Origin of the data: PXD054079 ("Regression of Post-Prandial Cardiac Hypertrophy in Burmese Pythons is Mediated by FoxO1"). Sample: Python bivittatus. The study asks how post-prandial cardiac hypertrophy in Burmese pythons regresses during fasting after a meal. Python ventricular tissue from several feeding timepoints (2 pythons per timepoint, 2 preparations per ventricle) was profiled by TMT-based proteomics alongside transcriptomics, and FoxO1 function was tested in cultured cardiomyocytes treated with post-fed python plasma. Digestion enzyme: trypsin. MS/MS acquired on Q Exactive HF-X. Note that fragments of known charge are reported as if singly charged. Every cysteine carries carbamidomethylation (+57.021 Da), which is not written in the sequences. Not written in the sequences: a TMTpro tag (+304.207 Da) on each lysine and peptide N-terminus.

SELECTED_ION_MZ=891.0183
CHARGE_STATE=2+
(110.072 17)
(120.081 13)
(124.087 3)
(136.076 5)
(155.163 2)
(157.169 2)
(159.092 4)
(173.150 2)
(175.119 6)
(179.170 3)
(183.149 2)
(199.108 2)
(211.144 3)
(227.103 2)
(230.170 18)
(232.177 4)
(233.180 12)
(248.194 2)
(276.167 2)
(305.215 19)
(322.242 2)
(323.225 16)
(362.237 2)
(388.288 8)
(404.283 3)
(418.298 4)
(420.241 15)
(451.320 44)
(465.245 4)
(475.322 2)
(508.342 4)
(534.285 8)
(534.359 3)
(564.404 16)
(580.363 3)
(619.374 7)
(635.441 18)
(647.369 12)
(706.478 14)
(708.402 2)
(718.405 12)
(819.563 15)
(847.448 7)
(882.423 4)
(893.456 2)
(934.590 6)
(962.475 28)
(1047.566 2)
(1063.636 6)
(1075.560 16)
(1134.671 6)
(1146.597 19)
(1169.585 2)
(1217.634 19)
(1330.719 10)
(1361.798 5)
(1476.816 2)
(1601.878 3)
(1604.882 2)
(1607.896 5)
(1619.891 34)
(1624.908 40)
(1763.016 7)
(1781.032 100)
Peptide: DNLAEDLAALK 0.99
Modified residues: only the fixed ones | Chemical formula: C66[13C]14H135N15[15N]4O25 | Share of listed intensity explained: 61% | Backbone bonds with an ion: 10 of 10 | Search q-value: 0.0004 | Species: Python bivittatus | Precursor neutral mass: 1780.022 Da | Order not shown by the fragments: none
Annotation:
parent 1781.032
y1 451.320
b6 962.475
b8 1146.597
b9 1217.634
tag ion 305.215
y3 635.441
b7 1075.560
y2 564.404
y5 819.563
b1 420.241
y4 706.478
b3 647.369
b4 718.405
b10 1330.719
b2 534.285
b5 847.448
a3 619.374
y8 1134.671
y6 934.590
y7 1063.636
y10 1361.798
a7 1047.566